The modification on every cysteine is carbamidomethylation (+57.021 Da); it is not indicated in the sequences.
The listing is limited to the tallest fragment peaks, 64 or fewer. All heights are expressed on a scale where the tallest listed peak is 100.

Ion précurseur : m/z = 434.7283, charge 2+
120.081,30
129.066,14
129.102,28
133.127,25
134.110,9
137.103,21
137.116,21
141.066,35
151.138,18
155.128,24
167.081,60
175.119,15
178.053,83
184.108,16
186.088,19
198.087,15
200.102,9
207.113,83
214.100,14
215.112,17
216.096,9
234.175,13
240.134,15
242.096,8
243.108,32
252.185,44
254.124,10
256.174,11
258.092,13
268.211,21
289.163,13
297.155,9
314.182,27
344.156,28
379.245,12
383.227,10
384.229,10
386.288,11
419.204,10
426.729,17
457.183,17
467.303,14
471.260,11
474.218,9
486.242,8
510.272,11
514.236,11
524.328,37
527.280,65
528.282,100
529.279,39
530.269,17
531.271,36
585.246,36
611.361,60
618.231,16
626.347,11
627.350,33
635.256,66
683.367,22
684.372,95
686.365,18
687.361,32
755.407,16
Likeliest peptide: GGAGVGSMTK[Label:2H(4)]
Chance of being right: 90%
PTMs: a SILAC label on K10
Monoisotopic mass: 867.4422 Da
Precursor error: -0.2 ppm
Source protein: Small ribosomal subunit protein eS19 (RPS19, P39019)
Location: 68-77
Taxon: Homo sapiens
Precursor neutral mass: 867.442 Da
Order not fixed by the main ion series: G1-A3, G6-S7
Ions assigned: 527.280 [y5]; 252.185 [y2]; 243.108 [b4]; 133.127 [y1-H2O]; 683.367 [y7]; 186.088 [b3]; 151.138 [y1]; 215.112 [a4]; 234.175 [y2-H2O]; 626.347 [y6]; 383.227 [y3]; 134.110 [y1-NH3]

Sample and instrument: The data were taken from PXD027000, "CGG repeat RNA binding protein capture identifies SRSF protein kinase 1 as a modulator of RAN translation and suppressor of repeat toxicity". The sample was taken from Homo sapiens. The sample: strain: HEK293T; material: cells; extract: FLAG pull-down of PP7-tagged RNA. Proteolysis was carried out with trypsin. Acquisition: HCD on Orbitrap Fusion.